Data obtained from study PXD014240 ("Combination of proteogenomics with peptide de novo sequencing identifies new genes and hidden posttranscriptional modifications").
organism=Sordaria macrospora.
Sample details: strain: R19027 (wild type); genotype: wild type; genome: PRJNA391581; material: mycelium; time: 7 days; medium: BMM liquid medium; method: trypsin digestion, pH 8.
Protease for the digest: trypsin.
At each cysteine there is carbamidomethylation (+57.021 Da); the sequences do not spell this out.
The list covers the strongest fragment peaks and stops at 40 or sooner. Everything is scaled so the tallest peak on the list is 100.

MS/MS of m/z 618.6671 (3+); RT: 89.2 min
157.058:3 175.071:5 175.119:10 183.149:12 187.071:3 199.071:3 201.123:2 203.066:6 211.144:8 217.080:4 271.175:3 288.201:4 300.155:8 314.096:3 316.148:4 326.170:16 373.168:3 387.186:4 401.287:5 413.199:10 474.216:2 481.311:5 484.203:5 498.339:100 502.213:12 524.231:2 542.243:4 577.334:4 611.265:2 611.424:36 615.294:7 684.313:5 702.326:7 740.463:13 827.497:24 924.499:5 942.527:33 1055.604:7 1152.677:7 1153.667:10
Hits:
* SDLGEISPLDSELPILR, 0.99
Elemental formula: C81H136N20O29; Calculated monoisotopic mass: 1852.9782 Da; Error: +0.7 ppm; Matched intensity: 94%; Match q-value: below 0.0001; Organism: Sordaria macrospora; Order not shown by the fragments: S1-D2
Labelled peaks: a2 at 175.071 | y1 at 175.119 | internal PL-CO at 183.149 | internal GE at 187.071 | internal SE-H2O at 199.071 | internal IS at 201.123 | b2 at 203.066 | internal PL at 211.144 | internal SE at 217.080 | y2-NH3 at 271.175 | y2 at 288.201 | internal LGE at 300.155 | b3 at 316.148 | internal PLD at 326.170 | b4 at 373.168 | internal GEIS at 387.186 | y3 at 401.287 | internal SPLD at 413.199 | a5 at 474.216 | y4-NH3 at 481.311 | b5-H2O at 484.203 | y4 at 498.339 | b5 at 502.213 | internal PLDSE at 542.243 | y5 at 611.424 | b6 at 615.294 | b7-H2O at 684.313 | b7 at 702.326 | y6 at 740.463 | y7 at 827.497 | y8-H2O at 924.499 | y8 at 942.527 | y9 at 1055.604 | y10 at 1152.677